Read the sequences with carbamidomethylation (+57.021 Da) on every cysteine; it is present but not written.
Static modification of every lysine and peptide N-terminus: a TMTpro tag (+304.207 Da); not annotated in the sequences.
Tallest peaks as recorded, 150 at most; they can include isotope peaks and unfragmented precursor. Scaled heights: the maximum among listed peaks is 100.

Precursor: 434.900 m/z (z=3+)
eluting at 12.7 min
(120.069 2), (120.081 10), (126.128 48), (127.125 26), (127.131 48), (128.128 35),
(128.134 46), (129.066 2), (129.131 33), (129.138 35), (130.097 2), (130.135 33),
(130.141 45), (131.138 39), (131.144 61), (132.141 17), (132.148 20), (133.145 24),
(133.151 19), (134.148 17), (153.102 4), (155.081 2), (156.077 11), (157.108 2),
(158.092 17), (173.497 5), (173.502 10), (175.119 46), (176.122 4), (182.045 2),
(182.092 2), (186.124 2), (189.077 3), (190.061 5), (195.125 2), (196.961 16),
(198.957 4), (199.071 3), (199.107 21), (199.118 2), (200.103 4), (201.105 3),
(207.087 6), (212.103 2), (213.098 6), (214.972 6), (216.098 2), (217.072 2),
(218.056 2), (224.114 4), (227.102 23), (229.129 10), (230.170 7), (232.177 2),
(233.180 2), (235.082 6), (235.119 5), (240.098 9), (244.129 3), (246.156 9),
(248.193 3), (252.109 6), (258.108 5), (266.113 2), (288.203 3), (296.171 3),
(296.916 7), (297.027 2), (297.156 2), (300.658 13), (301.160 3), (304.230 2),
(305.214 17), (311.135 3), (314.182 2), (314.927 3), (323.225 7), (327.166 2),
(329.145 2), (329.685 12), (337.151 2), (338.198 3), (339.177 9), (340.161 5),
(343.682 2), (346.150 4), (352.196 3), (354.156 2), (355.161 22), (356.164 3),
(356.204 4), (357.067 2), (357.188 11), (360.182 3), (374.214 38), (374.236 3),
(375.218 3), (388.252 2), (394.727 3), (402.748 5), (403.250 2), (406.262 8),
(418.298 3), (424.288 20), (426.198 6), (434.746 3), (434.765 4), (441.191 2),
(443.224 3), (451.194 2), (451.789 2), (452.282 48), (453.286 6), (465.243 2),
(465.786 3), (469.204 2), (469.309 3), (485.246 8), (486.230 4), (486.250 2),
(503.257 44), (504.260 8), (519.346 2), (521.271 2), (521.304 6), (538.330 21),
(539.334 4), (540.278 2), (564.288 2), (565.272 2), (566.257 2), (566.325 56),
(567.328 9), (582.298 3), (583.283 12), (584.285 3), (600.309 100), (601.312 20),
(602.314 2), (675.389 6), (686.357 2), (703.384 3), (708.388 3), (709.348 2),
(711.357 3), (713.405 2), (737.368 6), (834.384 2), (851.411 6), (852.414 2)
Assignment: FNHPEQAR
Match probability: 0.99
Chemical formula: C51[13C]7H88N16[15N]2O16; Theoretical neutral mass: 1301.6801 Da; Matched intensity: 82%; Bonds covered: 7 of 7; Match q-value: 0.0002; Precursor neutral mass: 1301.678 Da; Order not fixed by the main ion series: none
Fragment assignments: 175.119 (y1); 246.156 (y2); 374.214 (y3); 503.257 (y4); 600.309 (y5); 300.658 (y5²⁺); 737.368 (y6); 851.411 (y7); 452.282 (b1); 566.325 (b2); 703.384 (b3); 352.196 (b3²⁺); 465.243 (b5²⁺); 157.108 (y1-H2O); 158.092 (y1-NH3); 229.129 (y2-NH3); 356.204 (y3-H2O); 357.188 (y3-NH3); 485.246 (y4-H2O); 486.230 (y4-NH3); 582.298 (y5-H2O); 583.283 (y5-NH3); 360.182 (y6-H2O²⁺); 834.384 (y7-NH3); 686.357 (b3-NH3); 343.682 (b3-NH3²⁺); 424.288 (a1); 538.330 (a2); 675.389 (a3); 199.107 (int PE-CO); 200.103 (int QA); 224.114 (int NH-CO); 227.102 (int PE); 235.119 (int HP); 240.098 (int EQ-H2O); 252.109 (int NH); 258.108 (int EQ); 311.135 (int EQA-H2O); 329.145 (int EQA); 337.151 (int PEQ-H2O); 355.161 (int PEQ); 426.198 (int PEQA); 120.081 (imm F); 305.214 (tag ion); 126.128 (tag reporter); 127.125 (tag reporter); 127.131 (tag reporter); 128.128 (tag reporter); 128.134 (tag reporter); 129.131 (tag reporter); 129.138 (tag reporter); 130.135 (tag reporter); 130.141 (tag reporter); 131.138 (tag reporter); 131.144 (tag reporter); 132.141 (tag reporter); 132.148 (tag reporter); 133.145 (tag reporter); 133.151 (tag reporter); 134.148 (tag reporter); 176.122 (y1 iso1); 301.160 (y5²⁺ iso1); 356.164 (int PEQ iso1); 375.218 (y3 iso1); 453.286 (b1 iso1); 486.250 (y4-H2O iso1); 504.260 (y4 iso1); 539.334 (a2 iso1); 567.328 (b2 iso1); 584.285 (y5-NH3 iso1); 601.312 (y5 iso1); 602.314 (y5 iso2); 852.414 (y7 iso1)

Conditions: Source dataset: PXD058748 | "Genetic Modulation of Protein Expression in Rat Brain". Sample organism: Rattus norvegicus. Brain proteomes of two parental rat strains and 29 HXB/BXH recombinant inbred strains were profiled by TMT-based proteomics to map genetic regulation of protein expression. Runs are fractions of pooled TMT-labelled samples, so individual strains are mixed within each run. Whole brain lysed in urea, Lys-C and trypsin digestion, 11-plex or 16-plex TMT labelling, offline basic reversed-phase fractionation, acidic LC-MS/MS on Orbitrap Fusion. Sample conditions: material: whole brain. The peptides result from digestion with trypsin. Spectra from Orbitrap Fusion, fragmentation method HCD.